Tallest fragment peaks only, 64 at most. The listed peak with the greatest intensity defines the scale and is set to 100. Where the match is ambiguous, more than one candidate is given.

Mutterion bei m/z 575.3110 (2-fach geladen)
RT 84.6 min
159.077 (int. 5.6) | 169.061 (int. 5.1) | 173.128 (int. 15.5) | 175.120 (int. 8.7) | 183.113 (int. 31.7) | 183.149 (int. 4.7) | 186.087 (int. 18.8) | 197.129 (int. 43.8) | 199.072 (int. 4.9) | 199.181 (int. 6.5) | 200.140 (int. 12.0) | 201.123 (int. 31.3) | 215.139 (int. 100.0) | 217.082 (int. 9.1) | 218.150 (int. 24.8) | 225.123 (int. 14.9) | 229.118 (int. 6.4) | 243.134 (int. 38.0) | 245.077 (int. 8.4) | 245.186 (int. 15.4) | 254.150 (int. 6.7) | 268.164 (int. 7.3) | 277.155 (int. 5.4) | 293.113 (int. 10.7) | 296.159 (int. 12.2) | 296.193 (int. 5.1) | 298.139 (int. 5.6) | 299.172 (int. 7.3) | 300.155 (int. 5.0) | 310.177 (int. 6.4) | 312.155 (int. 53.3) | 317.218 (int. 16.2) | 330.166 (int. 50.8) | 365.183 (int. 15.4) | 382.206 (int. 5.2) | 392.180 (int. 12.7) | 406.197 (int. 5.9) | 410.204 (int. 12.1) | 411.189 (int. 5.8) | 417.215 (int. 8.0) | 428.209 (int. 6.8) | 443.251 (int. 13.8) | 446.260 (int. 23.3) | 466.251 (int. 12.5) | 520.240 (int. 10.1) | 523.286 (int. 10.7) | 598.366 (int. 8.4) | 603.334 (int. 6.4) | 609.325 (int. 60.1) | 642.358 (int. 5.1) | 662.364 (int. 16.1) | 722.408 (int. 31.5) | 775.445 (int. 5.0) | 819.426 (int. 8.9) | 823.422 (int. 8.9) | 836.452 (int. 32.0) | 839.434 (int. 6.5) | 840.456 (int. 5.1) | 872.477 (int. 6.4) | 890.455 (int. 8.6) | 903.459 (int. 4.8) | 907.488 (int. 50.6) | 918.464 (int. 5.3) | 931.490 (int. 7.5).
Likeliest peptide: ELANIYEVAK
Probability: 99%
Other candidates: none
Matched intensity: 57% | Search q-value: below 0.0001 | Protein's organism: Aquifex aeolicus
Assigned peaks:
159.077 (int. 5.6) = ? | 169.061 (int. 5.1) = ? | 173.128 (int. 15.5) = ? | 175.120 (int. 8.7) = ? | 183.113 (int. 31.7) = ? | 183.149 (int. 4.7) = ? | 186.087 (int. 18.8) = int(AN) | 197.129 (int. 43.8) = ? | 199.072 (int. 4.9) = ? | 199.181 (int. 6.5) = ? | 200.140 (int. 12.0) = y2-H2O | 201.123 (int. 31.3) = y2-NH3 | 215.139 (int. 100.0) = a2 | 217.082 (int. 9.1) = ? | 218.150 (int. 24.8) = y2 | 225.123 (int. 14.9) = b2-H2O | 229.118 (int. 6.4) = int(EV) | 243.134 (int. 38.0) = b2 | 245.077 (int. 8.4) = ? | 245.186 (int. 15.4) = ? | 254.150 (int. 6.7) = ? | 268.164 (int. 7.3) = ? | 277.155 (int. 5.4) = int(IY) | 293.113 (int. 10.7) = int(YE) | 296.159 (int. 12.2) = b3-H2O | 296.193 (int. 5.1) = ? | 298.139 (int. 5.6) = ? | 299.172 (int. 7.3) = int(LAN) | 300.155 (int. 5.0) = int(EVA) | 310.177 (int. 6.4) = ? | 312.155 (int. 53.3) = ? | 317.218 (int. 16.2) = y3 | 330.166 (int. 50.8) = ? | 365.183 (int. 15.4) = ? | 382.206 (int. 5.2) = ? | 392.180 (int. 12.7) = int(YEV) | 406.197 (int. 5.9) = int(IYE) | 410.204 (int. 12.1) = b4-H2O | 411.189 (int. 5.8) = b4-NH3 | 417.215 (int. 8.0) = ? | 428.209 (int. 6.8) = ? | 443.251 (int. 13.8) = ? | 446.260 (int. 23.3) = y4 | 466.251 (int. 12.5) = ? | 520.240 (int. 10.1) = int(NIYE) | 523.286 (int. 10.7) = b5-H2O | 598.366 (int. 8.4) = ? | 603.334 (int. 6.4) = ? | 609.325 (int. 60.1) = y5 | 642.358 (int. 5.1) = ? | 662.364 (int. 16.1) = ? | 722.408 (int. 31.5) = y6 | 775.445 (int. 5.0) = ? | 819.426 (int. 8.9) = y7-NH3 | 823.422 (int. 8.9) = ? | 836.452 (int. 32.0) = y7 | 839.434 (int. 6.5) = ? | 840.456 (int. 5.1) = ? | 872.477 (int. 6.4) = ? | 890.455 (int. 8.6) = y8-NH3 | 903.459 (int. 4.8) = ? | 907.488 (int. 50.6) = y8 | 918.464 (int. 5.3) = ? | 931.490 (int. 7.5) = ?.

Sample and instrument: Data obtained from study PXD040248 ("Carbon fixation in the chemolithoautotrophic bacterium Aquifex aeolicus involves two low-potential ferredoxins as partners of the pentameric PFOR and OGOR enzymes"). Organism(s): Aquifex aeolicus. Experimental condition: strain: VF5; material: cells; medium: SME mineral medium with thiosulfate under H2/CO2; time: late exponential phase; extract: total protein extract (5% SDS), S-Trap digestion. Protein digestion was performed with trypsin. How were the spectra acquired? On Q Exactive, using HCD.